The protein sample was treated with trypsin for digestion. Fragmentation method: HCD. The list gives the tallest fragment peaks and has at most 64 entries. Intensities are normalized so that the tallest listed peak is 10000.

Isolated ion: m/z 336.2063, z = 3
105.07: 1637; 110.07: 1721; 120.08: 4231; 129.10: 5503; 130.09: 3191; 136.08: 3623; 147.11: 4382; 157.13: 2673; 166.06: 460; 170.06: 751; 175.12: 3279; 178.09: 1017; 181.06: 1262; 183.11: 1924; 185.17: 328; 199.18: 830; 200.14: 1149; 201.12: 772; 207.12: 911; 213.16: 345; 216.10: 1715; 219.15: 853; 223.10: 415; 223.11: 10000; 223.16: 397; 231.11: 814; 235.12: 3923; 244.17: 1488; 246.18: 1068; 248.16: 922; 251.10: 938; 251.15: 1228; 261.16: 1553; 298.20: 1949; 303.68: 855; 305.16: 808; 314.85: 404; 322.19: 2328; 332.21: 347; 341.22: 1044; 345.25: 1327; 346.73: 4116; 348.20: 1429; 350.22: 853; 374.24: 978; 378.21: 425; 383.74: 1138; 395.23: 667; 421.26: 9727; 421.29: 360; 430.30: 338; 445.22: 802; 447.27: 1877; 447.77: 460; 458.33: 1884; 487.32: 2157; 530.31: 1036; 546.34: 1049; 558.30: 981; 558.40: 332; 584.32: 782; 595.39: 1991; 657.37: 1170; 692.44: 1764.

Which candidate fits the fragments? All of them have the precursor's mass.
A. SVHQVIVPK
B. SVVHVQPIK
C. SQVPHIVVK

C - SQVPHIVVK. The counts of b and y ions that match are 2 for A, 1 for B and 9 for C.

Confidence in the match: 99%
Fragment assignments: 110.07 imm(H); 129.10 y1-H2O; 130.09 y1-NH3; 147.11 y1; 216.10 b2; 246.18 y2; 298.20 y5 2+; 345.25 y3; 346.73 y6 2+; 348.20 int. PHI; 350.22 int. HIV; 447.27 int. VPHI; 458.33 y4; 546.34 int. PHIVV; 595.39 y5; 692.44 y6